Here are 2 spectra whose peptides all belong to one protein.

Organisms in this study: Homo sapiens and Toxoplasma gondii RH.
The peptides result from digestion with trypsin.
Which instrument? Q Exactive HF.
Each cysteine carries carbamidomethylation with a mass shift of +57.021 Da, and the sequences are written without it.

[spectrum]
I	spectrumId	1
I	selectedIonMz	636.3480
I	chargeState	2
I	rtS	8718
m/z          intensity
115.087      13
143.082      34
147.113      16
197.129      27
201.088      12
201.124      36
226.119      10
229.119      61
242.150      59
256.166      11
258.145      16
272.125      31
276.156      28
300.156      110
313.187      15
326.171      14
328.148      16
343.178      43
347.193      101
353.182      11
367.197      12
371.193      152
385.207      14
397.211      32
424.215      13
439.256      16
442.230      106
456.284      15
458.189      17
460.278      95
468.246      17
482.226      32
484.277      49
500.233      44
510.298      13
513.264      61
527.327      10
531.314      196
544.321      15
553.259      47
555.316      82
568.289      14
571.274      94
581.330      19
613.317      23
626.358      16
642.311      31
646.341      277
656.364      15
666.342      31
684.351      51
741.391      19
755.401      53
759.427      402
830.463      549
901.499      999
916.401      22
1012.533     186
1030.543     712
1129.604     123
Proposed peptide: AAVEAALDALAEK
Confidence: 0.99
Lower-ranked matches: none in contention
Ion assignments: 115.087 a2; 143.082 b2; 147.113 y1; 201.088 internal-EA; 201.124 internal-VE-CO; 229.119 internal-VE; 242.150 b3; 256.166 internal-AAL; 258.145 y2-H2O; 272.125 internal-EAA; 276.156 y2; 300.156 internal-AVE; 347.193 y3; 353.182 b4-H2O; 371.193 b4; 385.207 internal-EAAL; 442.230 b5; 460.278 y4; 513.264 b6; 531.314 y5; 626.358 b7; 646.341 y6; 759.427 y7; 830.463 y8; 901.499 y9; 1012.533 y10-H2O; 1030.543 y10; 1129.604 y11

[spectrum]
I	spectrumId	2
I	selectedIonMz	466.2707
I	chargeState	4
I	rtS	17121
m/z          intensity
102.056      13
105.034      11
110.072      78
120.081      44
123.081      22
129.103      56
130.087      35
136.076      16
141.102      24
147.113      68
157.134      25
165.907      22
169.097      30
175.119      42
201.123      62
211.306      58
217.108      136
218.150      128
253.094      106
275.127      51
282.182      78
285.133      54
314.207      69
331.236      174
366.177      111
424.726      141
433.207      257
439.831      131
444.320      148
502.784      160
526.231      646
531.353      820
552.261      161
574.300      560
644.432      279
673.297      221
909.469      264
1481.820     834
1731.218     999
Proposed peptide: HDLWKPALADALSLIAK
Confidence: 0.99
Lower-ranked matches: none in contention
Ion assignments: 110.072 imm. H; 129.103 y1-H2O; 130.087 y1-NH3; 141.102 internal-PA-CO; 147.113 y1; 169.097 internal-PA; 201.123 y2-NH3; 218.150 y2; 253.094 b2; 282.182 internal-PAL; 314.207 y3-NH3; 331.236 y3; 366.177 b3; 424.726 b7²⁺; 444.320 y4; 531.353 y5; 552.261 b4; 574.300 b10²⁺; 644.432 y6

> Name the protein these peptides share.
Citrate synthase (BN1205_015900, B9Q5A3, Toxoplasma gondii).

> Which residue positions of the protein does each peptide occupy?
AAVEAALDALAEK (105-117), HDLWKPALADALSLIAK (285-301).

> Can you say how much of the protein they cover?
5% coverage, from 30 of 560 residues.